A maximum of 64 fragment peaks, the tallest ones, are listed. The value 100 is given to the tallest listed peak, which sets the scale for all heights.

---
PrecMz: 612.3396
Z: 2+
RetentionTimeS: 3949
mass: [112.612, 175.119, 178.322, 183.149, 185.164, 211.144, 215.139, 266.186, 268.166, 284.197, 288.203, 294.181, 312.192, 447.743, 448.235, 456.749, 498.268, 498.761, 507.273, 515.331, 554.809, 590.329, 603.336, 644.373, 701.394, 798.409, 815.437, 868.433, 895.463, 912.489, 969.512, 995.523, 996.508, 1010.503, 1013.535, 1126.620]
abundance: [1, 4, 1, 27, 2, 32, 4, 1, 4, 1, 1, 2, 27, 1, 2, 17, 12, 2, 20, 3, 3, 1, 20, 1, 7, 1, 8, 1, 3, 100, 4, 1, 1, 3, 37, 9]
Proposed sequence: PLTPNGENIIR - 0.99
Molecular formula: C53H90N16O17 | Monoisotopic mass: 1222.6670 Da | Precursor mass error: -1.9 ppm | Matched intensity: 95% | Backbone bonds with an ion: 9 of 10 | Cleavage: one end was not made by the enzyme | Order not fixed by the main ion series: N8-I9
Labelled peaks: 175.119: y1, 183.149: a2, 211.144: b2, 215.139: internal LT, 284.197: a3, 288.203: y2, 294.181: b3-H2O, 312.192: b3, 447.743: y8-H2O²⁺, 448.235: y8-NH3²⁺, 456.749: y8²⁺, 498.268: y9-H2O²⁺, 498.761: y9-NH3²⁺, 507.273: y9²⁺, 515.331: y4, 554.809: y10-H2O²⁺, 603.336: precursor-H2O²⁺, 644.373: y5, 701.394: y6, 798.409: y7-NH3, 815.437: y7, 895.463: y8-NH3, 912.489: y8, 995.523: y9-H2O, 996.508: y9-NH3, 1013.535: y9, 1126.620: y10

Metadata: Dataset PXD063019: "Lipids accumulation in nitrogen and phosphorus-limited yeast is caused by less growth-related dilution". The study's record names Yarrowia lipolytica and Rhodotorula toruloides. Recorded for this sample: strain: IFO0880; material: cells; method: label-free data-dependent acquisition, Orbitrap Fusion Lumos. Proteolysis: trypsin. Fragmentation type: HCD.